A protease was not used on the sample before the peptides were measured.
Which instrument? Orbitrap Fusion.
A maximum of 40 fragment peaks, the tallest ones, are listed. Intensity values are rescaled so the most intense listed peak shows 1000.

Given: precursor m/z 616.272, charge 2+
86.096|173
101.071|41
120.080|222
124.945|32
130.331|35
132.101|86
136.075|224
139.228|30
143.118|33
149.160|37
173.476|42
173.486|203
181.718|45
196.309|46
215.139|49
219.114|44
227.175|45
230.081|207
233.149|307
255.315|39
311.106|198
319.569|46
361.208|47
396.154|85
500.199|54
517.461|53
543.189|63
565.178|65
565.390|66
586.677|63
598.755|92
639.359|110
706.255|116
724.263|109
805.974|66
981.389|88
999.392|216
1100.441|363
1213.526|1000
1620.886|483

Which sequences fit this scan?
YM[+15.9949]YSYFQTL
Match probability: 0.99

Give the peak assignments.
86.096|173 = imm L/I
101.071|41 = imm Q
120.080|222 = imm F
124.945|32 = unknown
130.331|35 = unknown
132.101|86 = y1
136.075|224 = imm Y
139.228|30 = unknown
143.118|33 = unknown
149.160|37 = unknown
173.476|42 = unknown
173.486|203 = unknown
181.718|45 = unknown
196.309|46 = unknown
215.139|49 = y2-H2O
219.114|44 = unknown
227.175|45 = unknown
230.081|207 = unknown
233.149|307 = y2
255.315|39 = unknown
311.106|198 = b2
319.569|46 = unknown
361.208|47 = y3
396.154|85 = unknown
500.199|54 = unknown
517.461|53 = unknown
543.189|63 = b4-H2O
565.178|65 = unknown
565.390|66 = unknown
586.677|63 = unknown
598.755|92 = unknown
639.359|110 = unknown
706.255|116 = b5-H2O
724.263|109 = b5
805.974|66 = unknown
981.389|88 = b7-H2O
999.392|216 = b7
1100.441|363 = b8
1213.526|1000 = unknown
1620.886|483 = unknown